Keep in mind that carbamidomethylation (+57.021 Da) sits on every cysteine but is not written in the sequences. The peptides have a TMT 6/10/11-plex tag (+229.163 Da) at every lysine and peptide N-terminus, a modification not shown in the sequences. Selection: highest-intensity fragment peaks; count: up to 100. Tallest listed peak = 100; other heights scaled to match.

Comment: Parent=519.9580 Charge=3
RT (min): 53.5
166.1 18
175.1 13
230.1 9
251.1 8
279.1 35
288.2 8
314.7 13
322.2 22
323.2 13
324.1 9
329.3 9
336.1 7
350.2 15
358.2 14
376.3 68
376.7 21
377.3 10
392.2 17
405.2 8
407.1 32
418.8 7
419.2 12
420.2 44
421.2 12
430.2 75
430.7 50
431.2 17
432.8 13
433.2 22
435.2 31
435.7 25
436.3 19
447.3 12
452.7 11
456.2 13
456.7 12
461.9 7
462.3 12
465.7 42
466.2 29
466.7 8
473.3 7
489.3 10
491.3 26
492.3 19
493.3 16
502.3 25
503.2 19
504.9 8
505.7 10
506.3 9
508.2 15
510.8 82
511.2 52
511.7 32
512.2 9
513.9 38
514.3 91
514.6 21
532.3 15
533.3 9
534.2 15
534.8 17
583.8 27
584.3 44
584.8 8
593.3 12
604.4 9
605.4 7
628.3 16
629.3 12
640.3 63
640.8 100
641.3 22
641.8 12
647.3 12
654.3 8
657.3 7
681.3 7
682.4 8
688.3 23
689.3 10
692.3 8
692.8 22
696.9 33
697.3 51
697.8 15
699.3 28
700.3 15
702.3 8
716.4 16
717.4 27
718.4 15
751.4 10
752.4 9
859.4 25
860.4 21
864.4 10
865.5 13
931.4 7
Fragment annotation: 175.1 [y1+] | 314.7 [b3++] | 350.2 [b4++] | 407.1 [b5++] | 430.2 [y8++] | 435.7 [b6++] | 465.7 [y9++] | 473.3 [b2-H2O+] | 491.3 [b2+] | 514.3 [prec-H2O+++] | 628.3 [b3+] | 681.3 [b4-H2O+] | 682.4 [b4-NH3+] | 688.3 [y6+] | 689.3 [y6+ M+1] | 692.3 [b11++] | 699.3 [b4+] | 700.3 [b4+ M+1] | 859.4 [y8+]
Sequence: FNHANGLTLVSR (toss-up, 55%) / something unlisted (toss-up, 45%)

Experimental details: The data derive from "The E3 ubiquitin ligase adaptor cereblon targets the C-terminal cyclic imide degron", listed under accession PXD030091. The study covers Homo sapiens and Bos taurus. The study maps C-terminal cyclic imide post-translational modifications in proteins and tests whether the E3 ligase adaptor cereblon recognises them as degrons. Proteomes of tissues (red blood cells, bovine lens) and human cell lines were profiled by TMT-labelled quantitative proteomics to see how cereblon regulates these modifications globally. Experimental condition: strain: HEK293T; material: cells. Digestion enzyme: trypsin. Run on Orbitrap Fusion Lumos, fragmented with CID. Expect fragment mass errors of up to 0.5 m/z.